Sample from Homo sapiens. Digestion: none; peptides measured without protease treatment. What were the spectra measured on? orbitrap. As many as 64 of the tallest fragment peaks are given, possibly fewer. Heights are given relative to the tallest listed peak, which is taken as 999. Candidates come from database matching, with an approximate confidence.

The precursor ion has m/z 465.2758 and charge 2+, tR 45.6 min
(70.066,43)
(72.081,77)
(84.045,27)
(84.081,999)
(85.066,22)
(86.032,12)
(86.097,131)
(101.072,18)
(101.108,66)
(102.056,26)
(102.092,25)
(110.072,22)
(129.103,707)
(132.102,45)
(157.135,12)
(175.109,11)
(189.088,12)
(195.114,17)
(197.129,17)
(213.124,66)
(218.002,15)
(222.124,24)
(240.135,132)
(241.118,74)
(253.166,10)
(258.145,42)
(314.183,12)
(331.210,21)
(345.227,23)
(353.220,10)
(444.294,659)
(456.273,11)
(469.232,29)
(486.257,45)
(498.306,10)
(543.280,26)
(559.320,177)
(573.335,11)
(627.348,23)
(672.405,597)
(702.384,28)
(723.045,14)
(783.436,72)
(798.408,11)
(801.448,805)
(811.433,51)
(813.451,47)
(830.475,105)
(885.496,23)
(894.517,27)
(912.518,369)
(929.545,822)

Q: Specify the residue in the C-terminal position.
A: Valine, written V.

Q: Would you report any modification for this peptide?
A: The answer is no.

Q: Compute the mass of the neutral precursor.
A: M = (m/z − 1.00728) × 2 = 928.537 Da.

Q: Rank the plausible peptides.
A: KELDLRGV (confident, 99%)

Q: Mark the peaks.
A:
imm. K-NH3: 84.081
precursor+: 929.545
y7+: 801.448
y4+: 444.294
y6+: 672.405
y5+: 559.320
b2-H2O+: 240.135
imm. L/I: 86.097
imm. V: 72.081
b2-NH3+: 241.118
y7-H2O+: 783.436
a1+: 101.108
b4+: 486.257
b2+: 258.145
b4-NH3+: 469.232
imm. E-H2O: 84.045
imm. E: 102.056
y3+: 331.210
y3-NH3+: 314.183
precursor-H2O++: 456.273
y2+: 175.109
b3-H2O+: 353.220
int LDLR: 498.306

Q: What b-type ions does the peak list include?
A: b2 and b4.

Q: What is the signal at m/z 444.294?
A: At m/z 444.294: y4+, corresponding to the last 4 residues (LRGV), charge 1+.